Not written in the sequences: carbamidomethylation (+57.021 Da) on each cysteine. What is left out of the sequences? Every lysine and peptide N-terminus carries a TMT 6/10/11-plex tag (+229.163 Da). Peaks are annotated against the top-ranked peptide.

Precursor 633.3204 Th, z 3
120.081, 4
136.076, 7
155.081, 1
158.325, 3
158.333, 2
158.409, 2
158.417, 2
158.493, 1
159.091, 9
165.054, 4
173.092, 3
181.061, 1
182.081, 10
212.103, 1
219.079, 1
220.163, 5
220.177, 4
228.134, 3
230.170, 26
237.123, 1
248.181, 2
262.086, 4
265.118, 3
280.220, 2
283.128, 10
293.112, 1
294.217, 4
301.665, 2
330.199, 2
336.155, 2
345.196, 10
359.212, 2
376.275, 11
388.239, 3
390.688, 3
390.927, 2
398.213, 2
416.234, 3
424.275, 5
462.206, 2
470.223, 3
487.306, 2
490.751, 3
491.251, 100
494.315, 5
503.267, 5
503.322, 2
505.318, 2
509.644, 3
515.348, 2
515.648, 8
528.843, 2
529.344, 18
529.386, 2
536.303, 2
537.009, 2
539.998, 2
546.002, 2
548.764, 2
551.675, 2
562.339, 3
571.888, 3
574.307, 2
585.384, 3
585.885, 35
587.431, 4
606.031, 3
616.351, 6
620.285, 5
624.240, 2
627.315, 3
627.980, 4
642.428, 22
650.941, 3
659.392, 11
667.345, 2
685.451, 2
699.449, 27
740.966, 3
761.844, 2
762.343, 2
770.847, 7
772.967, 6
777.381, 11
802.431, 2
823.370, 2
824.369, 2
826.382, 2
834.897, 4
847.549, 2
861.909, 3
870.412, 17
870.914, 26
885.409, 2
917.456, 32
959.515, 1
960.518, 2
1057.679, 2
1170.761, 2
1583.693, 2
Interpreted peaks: -
What it could be: not identified

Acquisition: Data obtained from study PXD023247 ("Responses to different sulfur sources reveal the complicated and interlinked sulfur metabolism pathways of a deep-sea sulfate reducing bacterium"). The sample was taken from Oceanidesulfovibrio marinus. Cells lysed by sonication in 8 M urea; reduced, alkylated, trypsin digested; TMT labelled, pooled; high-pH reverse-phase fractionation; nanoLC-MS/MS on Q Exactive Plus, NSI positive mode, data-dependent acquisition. Sample details: run type: fraction series; strain: CS1; material: cells. The protease here was trypsin. Note that the data were acquired on Q Exactive Plus with HCD fragmentation.